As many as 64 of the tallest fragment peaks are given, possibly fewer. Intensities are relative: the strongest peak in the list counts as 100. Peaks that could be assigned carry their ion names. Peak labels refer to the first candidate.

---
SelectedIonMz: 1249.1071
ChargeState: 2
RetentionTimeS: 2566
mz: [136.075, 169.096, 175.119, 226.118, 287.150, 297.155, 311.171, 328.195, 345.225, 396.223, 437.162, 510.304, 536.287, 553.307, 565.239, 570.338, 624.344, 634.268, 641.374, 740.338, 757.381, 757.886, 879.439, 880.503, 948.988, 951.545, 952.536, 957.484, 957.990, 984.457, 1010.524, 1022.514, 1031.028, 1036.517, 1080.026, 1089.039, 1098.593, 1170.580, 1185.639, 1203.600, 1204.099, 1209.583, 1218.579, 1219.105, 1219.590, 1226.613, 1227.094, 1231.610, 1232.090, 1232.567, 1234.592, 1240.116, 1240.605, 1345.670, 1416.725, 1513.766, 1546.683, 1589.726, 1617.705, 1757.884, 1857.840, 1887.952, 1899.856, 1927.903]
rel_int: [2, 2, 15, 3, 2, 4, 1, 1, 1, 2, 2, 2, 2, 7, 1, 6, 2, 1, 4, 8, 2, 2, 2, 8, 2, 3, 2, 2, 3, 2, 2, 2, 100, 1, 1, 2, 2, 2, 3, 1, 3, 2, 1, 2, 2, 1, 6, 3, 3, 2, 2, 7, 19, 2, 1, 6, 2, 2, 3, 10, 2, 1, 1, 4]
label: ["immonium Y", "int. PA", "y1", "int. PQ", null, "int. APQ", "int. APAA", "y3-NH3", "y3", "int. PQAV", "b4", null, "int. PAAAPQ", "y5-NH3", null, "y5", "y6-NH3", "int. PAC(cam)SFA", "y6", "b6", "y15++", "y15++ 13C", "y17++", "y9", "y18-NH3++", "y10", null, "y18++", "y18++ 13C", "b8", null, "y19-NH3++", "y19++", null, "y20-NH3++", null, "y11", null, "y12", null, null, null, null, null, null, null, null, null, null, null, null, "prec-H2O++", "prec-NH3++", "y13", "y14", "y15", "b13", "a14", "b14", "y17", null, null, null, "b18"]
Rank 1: GTYDFRPFPAC(cam)SFAPAAAPQAVR (0.99)
Modifications: carbamidomethylation on C11
Precursor error: -0.5 ppm
Intensity explained: 85%
Precursor neutral mass: 2496.200 Da
Order taken from the database: G1-D4, P7-F8, P15-A17, P19-Q20, A21-V22

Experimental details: The sample: run type: standard. The fragments were produced by HCD. Source: synthetic peptides.